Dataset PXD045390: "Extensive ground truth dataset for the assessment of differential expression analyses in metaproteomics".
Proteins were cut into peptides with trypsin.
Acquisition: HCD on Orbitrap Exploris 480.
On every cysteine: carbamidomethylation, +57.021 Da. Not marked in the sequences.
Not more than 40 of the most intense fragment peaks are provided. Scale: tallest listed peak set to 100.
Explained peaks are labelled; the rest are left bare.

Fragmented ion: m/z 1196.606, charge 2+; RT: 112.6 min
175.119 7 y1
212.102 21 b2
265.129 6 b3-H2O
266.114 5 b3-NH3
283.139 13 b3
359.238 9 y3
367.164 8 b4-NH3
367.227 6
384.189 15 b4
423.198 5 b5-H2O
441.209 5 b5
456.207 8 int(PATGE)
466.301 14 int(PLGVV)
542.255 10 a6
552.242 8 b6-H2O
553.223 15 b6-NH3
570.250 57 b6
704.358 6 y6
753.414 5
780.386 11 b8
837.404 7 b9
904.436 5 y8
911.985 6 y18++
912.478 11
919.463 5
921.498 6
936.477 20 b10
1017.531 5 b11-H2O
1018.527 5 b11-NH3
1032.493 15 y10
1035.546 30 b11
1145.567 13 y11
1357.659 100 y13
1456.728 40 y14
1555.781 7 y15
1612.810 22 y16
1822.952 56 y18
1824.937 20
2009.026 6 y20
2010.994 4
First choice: NPATGEPLGVVPDLGAAETEDAIR (99%)
Modified residues: none; Backbone bonds with an ion: 15 of 23; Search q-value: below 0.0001; Measured neutral mass: 2391.197 Da; Residues whose order the peaks leave open: N1-P2, P7-L8, P12-D13, G15-A16, A17-E18, T19-D21, A22-I23